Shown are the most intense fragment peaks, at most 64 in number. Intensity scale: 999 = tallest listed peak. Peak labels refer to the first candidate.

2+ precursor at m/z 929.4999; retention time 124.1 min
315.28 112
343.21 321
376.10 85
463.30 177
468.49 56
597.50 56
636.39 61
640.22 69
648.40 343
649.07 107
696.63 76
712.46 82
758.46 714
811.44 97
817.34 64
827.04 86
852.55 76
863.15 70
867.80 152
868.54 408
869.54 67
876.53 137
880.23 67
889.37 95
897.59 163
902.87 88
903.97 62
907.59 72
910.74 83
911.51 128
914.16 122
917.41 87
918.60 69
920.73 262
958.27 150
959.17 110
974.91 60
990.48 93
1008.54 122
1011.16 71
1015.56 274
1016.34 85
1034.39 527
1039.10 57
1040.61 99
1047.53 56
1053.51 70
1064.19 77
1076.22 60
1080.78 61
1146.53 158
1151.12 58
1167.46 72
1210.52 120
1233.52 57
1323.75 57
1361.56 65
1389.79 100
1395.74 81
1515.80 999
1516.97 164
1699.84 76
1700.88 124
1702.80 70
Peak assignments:
463.30: y2 +SK(tmt)
648.40: y4 +GQ
811.44: y5 +Y
868.54: y6 +G
1015.56: y7 +F
1146.53: y8 +M
1361.56: y10 +SQ
1515.80: y12 +PG
758.46: y12++
343.21: b1 +(tmt)-L
712.46: b5
990.48: b7 +MF
1047.53: b8 +G
1210.52: b9 +Y
1395.74: b11 +GQ
315.28: a1
920.73: prec-H2O++
869.54: y6 iso1
1516.97: y12 iso1
Possible sequences:
1. (tmt)-LPGSQMFGYGQSK(tmt) [99%]
Modified residues: a TMT 6/10/11-plex tag on the N-terminus and a TMT 6/10/11-plex tag on K13
Calculated mass: 1856.9860 Da
Mass error: -0.4 ppm
Protein match: RNA-binding protein 6 (RBM6, P78332)
Organism: Homo sapiens
Observed mass: 1856.985 Da
Order not fixed by the main ion series: P2-G3, S4-Q5, G10-Q11, S12-K13

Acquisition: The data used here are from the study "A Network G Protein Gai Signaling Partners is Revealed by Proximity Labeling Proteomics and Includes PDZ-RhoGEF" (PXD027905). In terms of species, the sample is from Homo sapiens. The enzyme used for digestion was trypsin. Instrument = Orbitrap Fusion; fragmentation = CID. MS2 resolution: low (0.5 m/z tolerance).